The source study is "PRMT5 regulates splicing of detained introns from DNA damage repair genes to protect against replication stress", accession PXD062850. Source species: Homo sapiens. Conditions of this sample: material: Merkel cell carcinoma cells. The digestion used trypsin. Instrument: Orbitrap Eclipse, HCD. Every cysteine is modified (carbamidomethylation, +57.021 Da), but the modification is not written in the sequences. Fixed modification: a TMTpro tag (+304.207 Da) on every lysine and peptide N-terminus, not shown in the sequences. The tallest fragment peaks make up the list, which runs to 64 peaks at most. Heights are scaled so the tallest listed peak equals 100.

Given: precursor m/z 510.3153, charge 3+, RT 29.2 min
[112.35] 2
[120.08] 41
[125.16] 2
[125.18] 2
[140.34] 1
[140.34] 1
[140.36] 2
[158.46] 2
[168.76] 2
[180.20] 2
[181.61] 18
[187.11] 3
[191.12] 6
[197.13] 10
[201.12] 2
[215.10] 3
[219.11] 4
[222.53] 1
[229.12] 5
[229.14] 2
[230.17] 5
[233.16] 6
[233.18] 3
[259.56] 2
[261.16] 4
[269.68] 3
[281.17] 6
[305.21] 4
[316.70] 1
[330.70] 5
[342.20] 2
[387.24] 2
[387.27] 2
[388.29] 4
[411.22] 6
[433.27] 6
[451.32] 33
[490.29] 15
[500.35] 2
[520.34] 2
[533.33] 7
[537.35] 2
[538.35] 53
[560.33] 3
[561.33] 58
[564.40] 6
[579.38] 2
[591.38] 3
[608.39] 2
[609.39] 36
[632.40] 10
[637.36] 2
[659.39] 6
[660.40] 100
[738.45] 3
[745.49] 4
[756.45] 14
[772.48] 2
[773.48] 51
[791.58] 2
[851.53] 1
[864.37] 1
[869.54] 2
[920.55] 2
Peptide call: QGAVLFASK 0.99
Mods: only the fixed ones; Chemical formula: C58[13C]14H119N13[15N]4O18; Calculated monoisotopic mass: 1527.9270 Da; Intensity explained: 79%; Bond coverage: 8 of 8; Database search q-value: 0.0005; Precursor neutral mass: 1527.924 Da; Residues the ladder does not order: none
What each peak is:
* 451.32 = y1
* 538.35 = y2
* 269.68 = y2 2+
* 609.39 = y3
* 756.45 = y4
* 869.54 = y5
* 433.27 = b1
* 490.29 = b2
* 561.33 = b3
* 660.40 = b4
* 773.48 = b5
* 920.55 = b6
* 520.34 = y2-H2O
* 591.38 = y3-H2O
* 738.45 = y4-H2O
* 851.53 = y5-H2O
* 533.33 = a3
* 632.40 = a4
* 745.49 = a5
* 191.12 = internal-FA-CO
* 219.11 = internal-FA
* 233.16 = internal-LF-CO
* 261.16 = internal-LF
* 120.08 = immonium F
* 305.21 = whole tag